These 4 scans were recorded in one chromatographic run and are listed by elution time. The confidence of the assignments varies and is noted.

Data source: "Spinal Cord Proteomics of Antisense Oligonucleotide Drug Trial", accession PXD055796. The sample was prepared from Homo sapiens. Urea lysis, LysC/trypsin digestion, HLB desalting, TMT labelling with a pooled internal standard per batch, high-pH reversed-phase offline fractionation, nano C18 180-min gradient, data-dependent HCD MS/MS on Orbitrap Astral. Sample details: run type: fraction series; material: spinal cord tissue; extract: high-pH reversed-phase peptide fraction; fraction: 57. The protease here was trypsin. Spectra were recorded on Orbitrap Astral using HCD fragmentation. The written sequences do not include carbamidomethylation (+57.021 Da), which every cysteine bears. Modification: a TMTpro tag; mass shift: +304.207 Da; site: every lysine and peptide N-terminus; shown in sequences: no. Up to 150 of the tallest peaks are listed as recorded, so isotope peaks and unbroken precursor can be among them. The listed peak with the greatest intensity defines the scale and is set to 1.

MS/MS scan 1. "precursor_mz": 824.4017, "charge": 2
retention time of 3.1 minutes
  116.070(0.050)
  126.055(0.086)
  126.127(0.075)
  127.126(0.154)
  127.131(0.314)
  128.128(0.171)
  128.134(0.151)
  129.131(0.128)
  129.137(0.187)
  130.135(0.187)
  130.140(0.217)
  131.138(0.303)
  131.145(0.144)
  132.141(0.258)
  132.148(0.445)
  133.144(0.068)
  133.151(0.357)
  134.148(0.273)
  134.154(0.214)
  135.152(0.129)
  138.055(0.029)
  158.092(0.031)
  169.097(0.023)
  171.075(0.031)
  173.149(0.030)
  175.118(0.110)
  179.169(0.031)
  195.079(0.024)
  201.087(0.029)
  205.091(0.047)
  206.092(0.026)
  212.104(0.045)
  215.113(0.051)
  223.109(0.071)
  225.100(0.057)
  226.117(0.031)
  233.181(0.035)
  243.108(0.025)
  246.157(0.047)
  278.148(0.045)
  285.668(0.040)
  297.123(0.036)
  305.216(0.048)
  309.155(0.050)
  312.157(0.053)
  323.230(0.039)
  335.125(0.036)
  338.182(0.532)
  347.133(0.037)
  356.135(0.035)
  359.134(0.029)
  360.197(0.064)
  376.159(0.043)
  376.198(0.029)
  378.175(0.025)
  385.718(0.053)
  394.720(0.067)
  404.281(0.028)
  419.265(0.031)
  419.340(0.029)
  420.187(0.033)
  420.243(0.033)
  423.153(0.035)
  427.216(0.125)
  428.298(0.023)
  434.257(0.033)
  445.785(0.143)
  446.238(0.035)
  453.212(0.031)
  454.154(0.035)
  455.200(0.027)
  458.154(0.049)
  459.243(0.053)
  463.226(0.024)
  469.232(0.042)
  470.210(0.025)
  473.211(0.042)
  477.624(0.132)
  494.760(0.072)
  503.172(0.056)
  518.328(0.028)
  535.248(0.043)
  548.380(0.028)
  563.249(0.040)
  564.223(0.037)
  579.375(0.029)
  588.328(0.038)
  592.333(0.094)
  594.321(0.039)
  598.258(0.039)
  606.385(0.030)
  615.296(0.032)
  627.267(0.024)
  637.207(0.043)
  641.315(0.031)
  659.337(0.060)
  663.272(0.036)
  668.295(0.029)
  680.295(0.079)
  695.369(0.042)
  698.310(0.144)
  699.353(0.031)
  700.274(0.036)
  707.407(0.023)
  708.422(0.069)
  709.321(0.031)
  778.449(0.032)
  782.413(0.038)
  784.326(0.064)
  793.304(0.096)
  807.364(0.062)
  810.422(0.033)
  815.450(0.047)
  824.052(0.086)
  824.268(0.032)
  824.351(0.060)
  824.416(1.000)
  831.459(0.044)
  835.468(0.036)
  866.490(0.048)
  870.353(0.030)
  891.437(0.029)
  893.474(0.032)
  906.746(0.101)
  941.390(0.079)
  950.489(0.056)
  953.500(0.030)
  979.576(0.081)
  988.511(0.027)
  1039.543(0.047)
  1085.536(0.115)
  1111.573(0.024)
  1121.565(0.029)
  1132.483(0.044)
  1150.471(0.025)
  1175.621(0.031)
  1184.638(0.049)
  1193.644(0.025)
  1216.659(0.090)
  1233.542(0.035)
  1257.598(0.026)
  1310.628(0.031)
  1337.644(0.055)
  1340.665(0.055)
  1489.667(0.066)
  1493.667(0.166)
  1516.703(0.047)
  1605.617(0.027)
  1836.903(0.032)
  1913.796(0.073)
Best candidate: GTMIAGDTSGDYR
Assignment confidence: confident, 99%
Not ruled out: none close
Error: -0.4 ppm
Bond coverage: 8 of 12
Order not fixed by the main ion series: G1-M3, T8-G10
Assigned peaks: tag reporter at 126.127 | tag reporter at 127.126 | tag reporter at 127.131 | tag reporter at 128.128 | tag reporter at 128.134 | tag reporter at 129.131 | tag reporter at 129.137 | tag reporter at 130.135 | tag reporter at 130.140 | tag reporter at 131.138 | tag reporter at 131.145 | tag reporter at 132.141 | tag reporter at 132.148 | tag reporter at 133.144 | tag reporter at 133.151 | tag reporter at 134.148 | tag reporter at 134.154 | tag reporter at 135.152 | y1-NH3+ at 158.092 | y1+ at 175.118 | whole tag at 305.216 | y2+ at 338.182 | internal-SGDY at 423.153 | y3+ at 453.212 | b3+ at 594.321 | y6-H2O+ at 680.295 | y6+ at 698.310 | b4+ at 707.407 | b5+ at 778.449 | b6+ at 835.468 | y8+ at 870.353 | y9+ at 941.390 | b7+ at 950.489 | b11+ at 1310.628

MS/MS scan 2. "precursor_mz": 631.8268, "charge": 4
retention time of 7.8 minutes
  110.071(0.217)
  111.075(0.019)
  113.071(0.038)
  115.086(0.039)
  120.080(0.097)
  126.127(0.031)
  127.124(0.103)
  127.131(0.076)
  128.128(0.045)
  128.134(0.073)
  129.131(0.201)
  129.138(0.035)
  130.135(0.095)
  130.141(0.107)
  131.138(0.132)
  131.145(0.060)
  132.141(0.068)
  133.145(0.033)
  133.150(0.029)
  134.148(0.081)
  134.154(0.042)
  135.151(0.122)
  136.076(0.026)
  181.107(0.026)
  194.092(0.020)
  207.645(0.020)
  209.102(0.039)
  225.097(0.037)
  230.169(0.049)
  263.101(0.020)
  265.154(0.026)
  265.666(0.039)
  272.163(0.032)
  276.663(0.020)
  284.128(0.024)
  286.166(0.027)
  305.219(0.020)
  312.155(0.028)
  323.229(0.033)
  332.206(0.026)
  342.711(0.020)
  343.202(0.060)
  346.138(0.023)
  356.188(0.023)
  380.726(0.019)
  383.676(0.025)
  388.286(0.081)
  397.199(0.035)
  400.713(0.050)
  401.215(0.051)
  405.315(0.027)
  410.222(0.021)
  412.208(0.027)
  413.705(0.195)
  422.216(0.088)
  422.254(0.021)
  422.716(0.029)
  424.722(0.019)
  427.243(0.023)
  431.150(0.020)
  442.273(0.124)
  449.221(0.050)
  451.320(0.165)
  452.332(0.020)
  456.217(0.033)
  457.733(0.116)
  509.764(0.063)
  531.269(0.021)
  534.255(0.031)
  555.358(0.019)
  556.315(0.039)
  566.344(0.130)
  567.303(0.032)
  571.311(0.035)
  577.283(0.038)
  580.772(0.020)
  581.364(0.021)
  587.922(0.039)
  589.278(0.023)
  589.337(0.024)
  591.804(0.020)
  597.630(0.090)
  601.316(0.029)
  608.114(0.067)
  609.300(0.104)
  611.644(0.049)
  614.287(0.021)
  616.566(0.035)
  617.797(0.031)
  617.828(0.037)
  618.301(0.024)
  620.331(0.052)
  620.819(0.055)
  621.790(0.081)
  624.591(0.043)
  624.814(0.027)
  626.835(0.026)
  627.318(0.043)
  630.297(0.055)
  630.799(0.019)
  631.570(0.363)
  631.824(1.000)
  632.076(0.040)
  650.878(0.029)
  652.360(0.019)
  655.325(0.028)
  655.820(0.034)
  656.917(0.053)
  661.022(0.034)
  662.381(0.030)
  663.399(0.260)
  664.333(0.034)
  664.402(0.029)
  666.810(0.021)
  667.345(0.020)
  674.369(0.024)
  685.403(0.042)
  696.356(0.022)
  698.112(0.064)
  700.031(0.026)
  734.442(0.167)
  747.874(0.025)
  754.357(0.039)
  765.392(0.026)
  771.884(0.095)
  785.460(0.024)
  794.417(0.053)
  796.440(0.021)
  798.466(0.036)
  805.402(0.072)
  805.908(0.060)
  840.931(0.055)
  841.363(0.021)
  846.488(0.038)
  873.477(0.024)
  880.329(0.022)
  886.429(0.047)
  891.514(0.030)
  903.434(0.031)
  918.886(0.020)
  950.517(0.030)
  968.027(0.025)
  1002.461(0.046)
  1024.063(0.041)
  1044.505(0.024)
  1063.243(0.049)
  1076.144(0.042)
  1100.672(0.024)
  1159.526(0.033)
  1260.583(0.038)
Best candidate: HERDAFDTLFDHAPDK with an M+2 precursor
Assignment confidence: confident, 98%
Not ruled out: none close
Bond coverage: 10 of 15
Order not fixed by the main ion series: R3-D4, F6-D7, T8-L9, F10-H12
Assigned peaks: Imm-H at 110.071 | Imm-H iso1 at 111.075 | Imm-F at 120.080 | tag reporter at 126.127 | tag reporter at 127.124 | tag reporter at 127.131 | tag reporter at 128.128 | tag reporter at 128.134 | tag reporter at 129.131 | tag reporter at 129.138 | tag reporter at 130.135 | tag reporter at 130.141 | tag reporter at 131.138 | tag reporter at 131.145 | tag reporter at 132.141 | tag reporter at 133.145 | tag reporter at 133.150 | tag reporter at 134.148 | tag reporter at 134.154 | tag reporter at 135.151 | b2++ at 286.166 | y3++ at 332.206 | y5-H2O++ at 427.243 | b1+ at 442.273 | y1+ at 451.320 | y2+ at 566.344 | y7++ at 567.303 | b2+ at 571.311 | p-H2O++++ at 626.835 | y3+ at 663.399 | y3+ iso1 at 664.402 | y9++ at 674.369 | y4+ at 734.442 | y11++ at 805.402 | y11++ iso1 at 805.908 | y12++ at 840.931 | b12-NH3++ at 886.429

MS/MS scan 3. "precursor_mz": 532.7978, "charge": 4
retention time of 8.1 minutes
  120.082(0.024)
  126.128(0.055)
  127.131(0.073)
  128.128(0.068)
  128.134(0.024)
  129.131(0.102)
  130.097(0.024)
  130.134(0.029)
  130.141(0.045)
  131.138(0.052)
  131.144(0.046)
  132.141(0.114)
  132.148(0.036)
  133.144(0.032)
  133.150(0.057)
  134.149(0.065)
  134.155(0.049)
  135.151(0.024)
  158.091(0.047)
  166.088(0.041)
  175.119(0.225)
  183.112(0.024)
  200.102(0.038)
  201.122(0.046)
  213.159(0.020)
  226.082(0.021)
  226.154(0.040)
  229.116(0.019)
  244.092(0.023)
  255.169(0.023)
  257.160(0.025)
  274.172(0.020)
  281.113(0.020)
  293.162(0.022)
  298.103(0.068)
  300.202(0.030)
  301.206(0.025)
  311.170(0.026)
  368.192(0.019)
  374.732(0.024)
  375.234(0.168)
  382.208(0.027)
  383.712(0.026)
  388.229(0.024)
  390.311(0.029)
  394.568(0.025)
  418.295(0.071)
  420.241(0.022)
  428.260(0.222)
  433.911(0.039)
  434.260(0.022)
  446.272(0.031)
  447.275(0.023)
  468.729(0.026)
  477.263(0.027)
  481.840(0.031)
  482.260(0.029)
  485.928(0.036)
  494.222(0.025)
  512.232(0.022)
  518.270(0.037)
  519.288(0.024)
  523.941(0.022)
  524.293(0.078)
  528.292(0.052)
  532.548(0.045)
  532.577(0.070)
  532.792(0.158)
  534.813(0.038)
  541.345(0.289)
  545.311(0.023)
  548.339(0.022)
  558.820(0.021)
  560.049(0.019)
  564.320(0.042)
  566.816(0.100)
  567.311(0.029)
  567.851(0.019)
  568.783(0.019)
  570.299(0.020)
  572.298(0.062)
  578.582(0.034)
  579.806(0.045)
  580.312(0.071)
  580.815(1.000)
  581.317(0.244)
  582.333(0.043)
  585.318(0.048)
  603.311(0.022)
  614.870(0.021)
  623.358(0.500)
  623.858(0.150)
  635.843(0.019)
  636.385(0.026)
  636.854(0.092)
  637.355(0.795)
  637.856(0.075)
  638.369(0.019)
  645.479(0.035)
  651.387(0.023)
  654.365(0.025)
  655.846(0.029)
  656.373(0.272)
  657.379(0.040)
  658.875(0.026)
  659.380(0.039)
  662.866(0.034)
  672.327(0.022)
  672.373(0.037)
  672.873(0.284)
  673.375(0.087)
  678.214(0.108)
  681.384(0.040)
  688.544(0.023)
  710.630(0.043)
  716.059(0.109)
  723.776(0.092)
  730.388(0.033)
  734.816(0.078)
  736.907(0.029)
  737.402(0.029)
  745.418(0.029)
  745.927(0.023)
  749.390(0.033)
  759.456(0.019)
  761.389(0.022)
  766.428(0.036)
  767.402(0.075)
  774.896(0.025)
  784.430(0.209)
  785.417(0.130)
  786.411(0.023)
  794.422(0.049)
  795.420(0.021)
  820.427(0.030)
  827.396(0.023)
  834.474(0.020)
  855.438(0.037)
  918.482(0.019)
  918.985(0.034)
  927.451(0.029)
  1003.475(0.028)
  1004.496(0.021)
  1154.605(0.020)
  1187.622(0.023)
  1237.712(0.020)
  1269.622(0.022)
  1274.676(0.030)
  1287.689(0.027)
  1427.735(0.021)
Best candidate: LEVERDNLAQDLAT[-18.0106]VR
Assignment confidence: tentative, 45%
Not ruled out: LEVERDNLAQD[-18.0106]LATVR - doubtful, 15%
Assigned peaks, assuming the first: tag reporter at 126.128 | tag reporter at 127.131 | tag reporter at 128.128 | tag reporter at 128.134 | tag reporter at 129.131 | tag reporter at 130.134 | tag reporter at 130.141 | tag reporter at 131.138 | tag reporter at 131.144 | tag reporter at 132.141 | tag reporter at 132.148 | tag reporter at 133.144 | tag reporter at 133.150 | tag reporter at 134.149 | tag reporter at 134.155 | tag reporter at 135.151 | y1-NH3+ at 158.091 | y1+ at 175.119 | internal-T[-18.0106]V at 183.112 | internal-AQ at 200.102 | internal-EV-CO at 201.122 | internal-EV at 229.116 | internal-QD at 244.092 | y2-NH3+ at 257.160 | y7-H2O++ at 383.712 | b1+ at 418.295 | y4+ at 428.260 | p-H2O++++ at 528.292 | y5+ at 541.345 | b7-NH3++ at 572.298 | b7++ at 580.815 | b7++ iso1 at 581.317 | b8++ at 637.355 | b8++ iso1 at 637.856 | y6-H2O+ at 638.369 | y6+ at 656.373 | y6+ iso1 at 657.379 | b9++ at 672.873 | b9++ iso1 at 673.375 | b10++ at 736.907 | b10++ iso1 at 737.402 | y7-H2O+ at 766.428 | y7-NH3+ at 767.402 | y7+ at 784.430 | b11-H2O++ at 785.417 | b11++ at 794.422 | b14-H2O++ at 918.985

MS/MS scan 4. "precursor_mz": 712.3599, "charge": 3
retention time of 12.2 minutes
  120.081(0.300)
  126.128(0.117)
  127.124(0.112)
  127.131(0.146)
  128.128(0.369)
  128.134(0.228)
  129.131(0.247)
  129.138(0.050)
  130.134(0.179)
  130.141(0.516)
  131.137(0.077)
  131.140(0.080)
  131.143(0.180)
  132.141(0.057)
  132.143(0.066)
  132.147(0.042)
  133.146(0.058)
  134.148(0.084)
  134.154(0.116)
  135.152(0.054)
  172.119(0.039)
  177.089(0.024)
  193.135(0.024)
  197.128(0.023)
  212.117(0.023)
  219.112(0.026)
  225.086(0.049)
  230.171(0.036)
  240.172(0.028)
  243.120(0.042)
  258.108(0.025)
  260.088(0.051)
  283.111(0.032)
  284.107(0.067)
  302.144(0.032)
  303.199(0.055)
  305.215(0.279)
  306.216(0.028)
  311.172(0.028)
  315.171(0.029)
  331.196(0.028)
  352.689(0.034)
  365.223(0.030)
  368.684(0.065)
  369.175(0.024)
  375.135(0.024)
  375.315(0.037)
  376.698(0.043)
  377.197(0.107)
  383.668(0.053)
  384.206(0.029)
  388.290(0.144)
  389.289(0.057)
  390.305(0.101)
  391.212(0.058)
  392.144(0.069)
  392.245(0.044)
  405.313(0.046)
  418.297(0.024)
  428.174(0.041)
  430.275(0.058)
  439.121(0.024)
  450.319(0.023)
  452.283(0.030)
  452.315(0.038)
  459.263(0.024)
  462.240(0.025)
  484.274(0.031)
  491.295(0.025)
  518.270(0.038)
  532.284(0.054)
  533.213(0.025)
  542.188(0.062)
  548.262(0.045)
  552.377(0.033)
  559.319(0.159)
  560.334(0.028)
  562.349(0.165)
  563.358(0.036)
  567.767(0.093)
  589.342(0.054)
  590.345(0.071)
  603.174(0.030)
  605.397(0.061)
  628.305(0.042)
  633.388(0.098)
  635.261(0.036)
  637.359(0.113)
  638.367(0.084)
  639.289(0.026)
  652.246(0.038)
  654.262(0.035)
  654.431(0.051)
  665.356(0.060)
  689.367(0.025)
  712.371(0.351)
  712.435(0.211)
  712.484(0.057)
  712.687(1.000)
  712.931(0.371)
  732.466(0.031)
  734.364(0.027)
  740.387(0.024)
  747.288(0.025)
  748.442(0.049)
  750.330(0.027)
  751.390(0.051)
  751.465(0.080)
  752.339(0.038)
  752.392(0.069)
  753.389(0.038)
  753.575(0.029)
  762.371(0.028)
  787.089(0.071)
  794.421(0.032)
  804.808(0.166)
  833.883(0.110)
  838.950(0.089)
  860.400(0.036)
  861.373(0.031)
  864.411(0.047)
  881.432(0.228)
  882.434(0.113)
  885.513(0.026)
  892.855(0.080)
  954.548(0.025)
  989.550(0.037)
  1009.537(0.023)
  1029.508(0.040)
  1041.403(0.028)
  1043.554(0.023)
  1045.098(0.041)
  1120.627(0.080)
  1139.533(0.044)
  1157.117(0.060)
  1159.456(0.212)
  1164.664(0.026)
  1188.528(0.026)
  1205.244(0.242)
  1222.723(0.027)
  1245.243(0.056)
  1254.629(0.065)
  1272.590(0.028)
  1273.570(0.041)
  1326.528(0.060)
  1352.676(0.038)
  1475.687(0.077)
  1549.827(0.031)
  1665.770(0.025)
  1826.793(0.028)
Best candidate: FNADEFEDMVAE[-18.0106]K
Assignment confidence: fairly confident, 90%
Not ruled out: none close
Error: +1.9 ppm
Bond coverage: 8 of 12
Order not fixed by the main ion series: N2-A3, F6-D8, E12-K13
Assigned peaks: Imm-F at 120.081 | tag reporter at 126.128 | tag reporter at 127.124 | tag reporter at 127.131 | tag reporter at 128.128 | tag reporter at 128.134 | tag reporter at 129.131 | tag reporter at 129.138 | tag reporter at 130.134 | tag reporter at 130.141 | tag reporter at 131.137 | tag reporter at 131.140 | tag reporter at 131.143 | tag reporter at 132.141 | tag reporter at 132.143 | tag reporter at 132.147 | tag reporter at 133.146 | tag reporter at 134.148 | tag reporter at 134.154 | tag reporter at 135.152 | whole tag at 305.215 | whole tag iso1 at 306.216 | internal-DEF at 392.144 | b1+ at 452.283 | y2+ at 562.349 | y3+ at 633.388 | b3+ at 637.359 | b3+ iso1 at 638.367 | y4+ at 732.466 | b4+ at 752.392 | y12-NH3++ at 833.883 | b5-NH3+ at 864.411 | b5+ at 881.432 | b5+ iso1 at 882.434 | b7-H2O+ at 1139.533 | y8+ at 1254.629 | b8+ at 1272.590 | y12-H2O+ at 1665.770